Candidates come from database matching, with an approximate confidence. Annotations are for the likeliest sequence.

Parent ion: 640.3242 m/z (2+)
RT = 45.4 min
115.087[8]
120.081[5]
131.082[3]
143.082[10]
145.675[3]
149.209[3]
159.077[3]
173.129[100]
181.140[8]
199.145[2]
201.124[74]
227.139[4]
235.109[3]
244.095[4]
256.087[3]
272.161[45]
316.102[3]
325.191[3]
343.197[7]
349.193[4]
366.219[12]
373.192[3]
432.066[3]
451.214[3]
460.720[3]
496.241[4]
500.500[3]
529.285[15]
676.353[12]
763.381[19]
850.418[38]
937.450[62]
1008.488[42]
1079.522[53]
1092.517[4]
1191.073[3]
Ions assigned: 181.140 (y1 +R[Label:13C(6)]), 366.219 (y3 +GQ), 529.285 (y4 +Y), 676.353 (y5 +F), 763.381 (y6 +S), 850.418 (y7 +S), 937.450 (y8 +S), 1008.488 (y9 +A), 1079.522 (y10 +A), 201.124 (b2 +SL), 272.161 (b3 +A), 343.197 (b4 +A), 349.193 (y3-NH3), 373.192 (y6-H2O++), 460.720 (y8-NH3++), 325.191 (b4-H2O), 173.129 (a2), 115.087 (AA-CO internal), 131.082 (AS-CO internal), 143.082 (AA internal), 159.077 (AS internal), 235.109 (SF internal), 120.081 (F immonium)
Top hit: SLAASSSFYGQR[Label:13C(6)]
Probability: 99%
PTMs: a heavy SILAC label on R12 | Formula: C49[13C]6H84N16O19 | Cleavages seen: 9 of 11 | Protein: Mannosyl-oligosaccharide glucosidase (MOGS, Q13724) | Organism: Homo sapiens

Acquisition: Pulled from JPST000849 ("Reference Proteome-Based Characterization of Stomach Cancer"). Taxon: Homo sapiens. Digest: trypsin. Acquisition details: instrument Q Exactive, fragmentation HCD.